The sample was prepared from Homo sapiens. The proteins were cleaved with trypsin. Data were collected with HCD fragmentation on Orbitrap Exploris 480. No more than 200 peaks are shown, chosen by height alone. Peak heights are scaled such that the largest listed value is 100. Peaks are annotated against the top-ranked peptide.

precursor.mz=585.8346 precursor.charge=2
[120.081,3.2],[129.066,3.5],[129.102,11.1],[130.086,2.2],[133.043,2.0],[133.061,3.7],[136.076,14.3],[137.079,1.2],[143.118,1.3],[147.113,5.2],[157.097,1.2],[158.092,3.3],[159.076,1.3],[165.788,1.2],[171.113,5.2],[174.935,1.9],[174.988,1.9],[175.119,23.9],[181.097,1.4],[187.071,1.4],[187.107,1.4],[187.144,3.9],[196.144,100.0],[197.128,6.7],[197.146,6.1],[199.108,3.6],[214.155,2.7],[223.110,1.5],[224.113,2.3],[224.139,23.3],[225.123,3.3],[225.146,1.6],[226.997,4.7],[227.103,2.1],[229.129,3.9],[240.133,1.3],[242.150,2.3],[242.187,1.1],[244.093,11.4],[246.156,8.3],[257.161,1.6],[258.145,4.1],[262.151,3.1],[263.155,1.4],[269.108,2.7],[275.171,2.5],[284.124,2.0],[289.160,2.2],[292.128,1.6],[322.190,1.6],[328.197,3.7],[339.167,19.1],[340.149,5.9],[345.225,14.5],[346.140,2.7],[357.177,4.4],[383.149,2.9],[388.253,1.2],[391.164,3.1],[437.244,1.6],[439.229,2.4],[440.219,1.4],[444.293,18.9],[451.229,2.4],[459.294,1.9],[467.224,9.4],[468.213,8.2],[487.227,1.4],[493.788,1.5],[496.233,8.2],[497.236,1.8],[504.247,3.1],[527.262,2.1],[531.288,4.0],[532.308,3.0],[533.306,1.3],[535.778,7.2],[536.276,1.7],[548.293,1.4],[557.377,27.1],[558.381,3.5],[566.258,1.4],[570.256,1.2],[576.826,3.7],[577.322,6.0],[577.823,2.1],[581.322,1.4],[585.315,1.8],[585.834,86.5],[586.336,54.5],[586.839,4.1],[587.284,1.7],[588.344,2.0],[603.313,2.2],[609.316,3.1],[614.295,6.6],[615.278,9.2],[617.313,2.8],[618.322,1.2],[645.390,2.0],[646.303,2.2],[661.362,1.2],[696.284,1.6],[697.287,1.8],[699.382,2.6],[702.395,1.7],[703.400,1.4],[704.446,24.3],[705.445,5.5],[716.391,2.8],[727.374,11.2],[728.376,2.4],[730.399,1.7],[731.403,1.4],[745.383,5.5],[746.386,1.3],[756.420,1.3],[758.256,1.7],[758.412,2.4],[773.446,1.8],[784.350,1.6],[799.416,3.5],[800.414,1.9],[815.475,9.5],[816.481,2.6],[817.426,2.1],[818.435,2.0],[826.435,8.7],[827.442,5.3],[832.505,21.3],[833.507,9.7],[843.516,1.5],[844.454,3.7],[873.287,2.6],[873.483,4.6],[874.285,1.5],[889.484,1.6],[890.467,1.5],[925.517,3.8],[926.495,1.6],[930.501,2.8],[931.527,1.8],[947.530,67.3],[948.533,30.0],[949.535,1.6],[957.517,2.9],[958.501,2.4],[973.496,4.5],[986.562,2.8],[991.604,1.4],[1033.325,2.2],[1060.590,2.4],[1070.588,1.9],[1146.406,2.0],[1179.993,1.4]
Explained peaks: 175.119 = y1, 246.156 = y2, 345.225 = y3, 444.293 = y4, 557.377 = y5, 704.446 = y6, 832.505 = y7, 242.150 = b2, 339.167 = b3, 467.224 = b4, 614.295 = b5, 727.374 = b6, 925.517 = b8, 158.092 = y1-NH3, 229.129 = y2-NH3, 328.197 = y3-NH3, 815.475 = y7-NH3, 224.139 = b2-H2O, 225.123 = b2-NH3, 214.155 = a2, 439.229 = a4, 699.382 = a6, 576.826 = precursor-H2O^2+, 577.322 = precursor-NH3^2+, 585.834 = precursor^2+, 459.294 = FLVV internal, 120.081 = immonium F, 558.381 = y5 isotope, 577.823 = precursor-NH3^2+ isotope, 586.336 = precursor^2+ isotope, 586.839 = precursor^2+ 2nd isotope, 705.445 = y6 isotope, 728.376 = b6 isotope, 816.481 = y7-NH3 isotope, 833.507 = y7 isotope
Best candidate: QID[-18.0106]QFLVVAR
Certainty: 45%
Measured neutral mass: 1169.655 Da